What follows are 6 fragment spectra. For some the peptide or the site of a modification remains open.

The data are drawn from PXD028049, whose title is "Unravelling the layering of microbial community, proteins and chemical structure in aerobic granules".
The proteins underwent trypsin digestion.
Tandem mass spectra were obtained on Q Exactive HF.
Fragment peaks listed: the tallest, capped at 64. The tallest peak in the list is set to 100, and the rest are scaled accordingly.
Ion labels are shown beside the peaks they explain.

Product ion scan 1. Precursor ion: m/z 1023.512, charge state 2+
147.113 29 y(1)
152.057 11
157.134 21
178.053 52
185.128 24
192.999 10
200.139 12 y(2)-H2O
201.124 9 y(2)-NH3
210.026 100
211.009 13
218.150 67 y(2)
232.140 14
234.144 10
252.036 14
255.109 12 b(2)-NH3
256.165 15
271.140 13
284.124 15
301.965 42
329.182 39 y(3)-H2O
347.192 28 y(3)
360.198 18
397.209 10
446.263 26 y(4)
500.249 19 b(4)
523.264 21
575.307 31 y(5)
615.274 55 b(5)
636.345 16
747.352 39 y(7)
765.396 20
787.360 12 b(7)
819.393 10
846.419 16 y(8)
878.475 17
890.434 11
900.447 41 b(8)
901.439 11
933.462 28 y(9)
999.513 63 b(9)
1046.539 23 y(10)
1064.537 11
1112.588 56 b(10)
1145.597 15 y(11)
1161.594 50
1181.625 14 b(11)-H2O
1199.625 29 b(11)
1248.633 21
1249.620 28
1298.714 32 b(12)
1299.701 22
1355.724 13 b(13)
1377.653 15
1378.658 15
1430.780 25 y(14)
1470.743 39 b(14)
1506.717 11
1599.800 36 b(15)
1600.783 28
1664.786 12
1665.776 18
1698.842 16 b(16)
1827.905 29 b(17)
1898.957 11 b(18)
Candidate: DRVEDATLVLSVGDEVEAK isolated at M+1
Probability correct: 90%
Observed mass: 2045.009 Da (M+1 peak)

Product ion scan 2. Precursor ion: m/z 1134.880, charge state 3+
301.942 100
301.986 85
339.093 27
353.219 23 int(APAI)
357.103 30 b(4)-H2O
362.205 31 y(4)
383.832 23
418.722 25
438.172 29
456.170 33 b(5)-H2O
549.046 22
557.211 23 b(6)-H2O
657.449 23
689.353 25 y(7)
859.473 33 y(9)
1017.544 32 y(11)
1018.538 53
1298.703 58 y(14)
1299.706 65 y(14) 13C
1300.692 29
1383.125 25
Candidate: DN[Deamidated]GSVTVAGYASATDTNKDYAPAIGTAVNVNSAGK isolated at M+2
Probability correct: 60%
Observed mass: 3401.618 Da (M+2 peak)

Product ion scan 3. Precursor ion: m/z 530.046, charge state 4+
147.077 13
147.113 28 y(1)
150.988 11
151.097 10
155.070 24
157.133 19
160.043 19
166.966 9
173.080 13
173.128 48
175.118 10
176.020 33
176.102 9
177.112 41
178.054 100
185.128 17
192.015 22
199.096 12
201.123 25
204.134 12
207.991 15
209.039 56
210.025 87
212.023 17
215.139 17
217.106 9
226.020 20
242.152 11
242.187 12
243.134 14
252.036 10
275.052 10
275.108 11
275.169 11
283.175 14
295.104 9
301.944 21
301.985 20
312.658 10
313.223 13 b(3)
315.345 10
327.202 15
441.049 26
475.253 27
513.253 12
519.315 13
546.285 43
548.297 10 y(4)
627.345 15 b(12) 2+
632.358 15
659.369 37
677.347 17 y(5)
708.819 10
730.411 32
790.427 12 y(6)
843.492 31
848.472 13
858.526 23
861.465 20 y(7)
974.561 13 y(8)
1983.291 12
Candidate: KALVEANGDIELAIENMRK isolated at M+3
Probability correct: 75%
Observed mass: 2116.155 Da (M+3 peak)

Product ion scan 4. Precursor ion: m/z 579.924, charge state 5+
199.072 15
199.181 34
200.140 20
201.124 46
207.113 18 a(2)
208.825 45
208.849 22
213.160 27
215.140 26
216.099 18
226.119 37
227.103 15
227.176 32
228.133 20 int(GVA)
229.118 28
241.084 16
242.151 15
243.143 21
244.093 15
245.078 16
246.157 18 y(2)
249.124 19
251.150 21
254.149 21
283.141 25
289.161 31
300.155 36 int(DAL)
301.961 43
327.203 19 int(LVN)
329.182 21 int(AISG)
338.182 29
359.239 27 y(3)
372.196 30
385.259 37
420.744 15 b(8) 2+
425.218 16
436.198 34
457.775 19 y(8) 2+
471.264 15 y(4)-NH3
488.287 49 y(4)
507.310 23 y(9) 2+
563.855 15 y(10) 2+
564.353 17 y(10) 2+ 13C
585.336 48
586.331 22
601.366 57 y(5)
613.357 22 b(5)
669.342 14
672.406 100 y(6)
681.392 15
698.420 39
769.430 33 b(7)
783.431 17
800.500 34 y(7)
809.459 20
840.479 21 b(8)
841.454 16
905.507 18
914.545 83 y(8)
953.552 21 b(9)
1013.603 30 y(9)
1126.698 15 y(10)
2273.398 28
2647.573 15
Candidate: AYKHIGVAISGNEEDALLVNKALELAR isolated at M+1
Probability correct: 95%
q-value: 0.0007 | Observed mass: 2894.584 Da (M+1 peak)

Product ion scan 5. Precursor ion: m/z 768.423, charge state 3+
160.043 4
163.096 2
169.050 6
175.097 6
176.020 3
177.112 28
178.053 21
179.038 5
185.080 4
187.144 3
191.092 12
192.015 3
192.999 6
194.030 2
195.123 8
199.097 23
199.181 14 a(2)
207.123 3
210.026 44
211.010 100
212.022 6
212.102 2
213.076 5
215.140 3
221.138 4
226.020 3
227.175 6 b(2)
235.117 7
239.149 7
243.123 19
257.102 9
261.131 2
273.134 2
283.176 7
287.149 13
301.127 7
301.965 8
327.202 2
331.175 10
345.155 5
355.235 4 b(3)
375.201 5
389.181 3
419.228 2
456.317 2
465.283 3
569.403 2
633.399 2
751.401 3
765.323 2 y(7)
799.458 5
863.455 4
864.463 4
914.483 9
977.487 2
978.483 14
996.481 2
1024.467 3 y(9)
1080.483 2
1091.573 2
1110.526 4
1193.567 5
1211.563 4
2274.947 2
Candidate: IIQLKLEQQALMKESDEASK isolated at M+1
Probability correct: 40%
Observed mass: 2302.247 Da (M+1 peak)

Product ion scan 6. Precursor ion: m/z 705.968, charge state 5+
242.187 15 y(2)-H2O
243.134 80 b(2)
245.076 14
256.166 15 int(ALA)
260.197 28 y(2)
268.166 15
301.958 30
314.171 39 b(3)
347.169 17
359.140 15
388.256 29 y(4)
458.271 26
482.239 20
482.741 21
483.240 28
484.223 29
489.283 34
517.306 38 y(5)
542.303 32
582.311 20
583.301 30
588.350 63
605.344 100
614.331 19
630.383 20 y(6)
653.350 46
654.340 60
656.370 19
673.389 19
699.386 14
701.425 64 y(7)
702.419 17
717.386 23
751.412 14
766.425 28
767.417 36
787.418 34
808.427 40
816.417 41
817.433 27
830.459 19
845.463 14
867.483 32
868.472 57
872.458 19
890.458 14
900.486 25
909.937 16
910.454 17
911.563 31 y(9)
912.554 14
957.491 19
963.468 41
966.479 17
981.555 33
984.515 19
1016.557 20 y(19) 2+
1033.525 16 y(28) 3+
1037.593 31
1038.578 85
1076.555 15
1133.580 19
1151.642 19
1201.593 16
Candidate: IEALAEDFSDKHHALFLGRGDQYPIALEGALK isolated at M+1
Probability correct: 15%
Other candidates: IEALAEDFSDKHHALFLGRGDQ[Deamidated]YPIALEGALK (15%); IEALAEDFSDKHHALFLGR[Deamidated]GDQYPIALEGALK (5%)
Observed mass: 3524.804 Da (M+1 peak)